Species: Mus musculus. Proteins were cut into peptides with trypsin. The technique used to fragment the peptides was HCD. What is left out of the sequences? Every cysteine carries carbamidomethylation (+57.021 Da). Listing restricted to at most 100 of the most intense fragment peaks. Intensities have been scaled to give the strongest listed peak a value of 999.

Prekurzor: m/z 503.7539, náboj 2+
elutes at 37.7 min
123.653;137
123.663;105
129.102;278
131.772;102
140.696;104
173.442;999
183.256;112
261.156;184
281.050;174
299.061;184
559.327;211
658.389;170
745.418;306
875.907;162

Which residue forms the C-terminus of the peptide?
K, that is, lysine.

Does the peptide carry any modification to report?
No, none to report.

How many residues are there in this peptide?
9 residues.

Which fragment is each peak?
129.102 -> y1-H2O; 261.156 -> y2; 559.327 -> y5; 658.389 -> y6; 745.418 -> y7

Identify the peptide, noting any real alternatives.
* TCSVNLANK: 0.99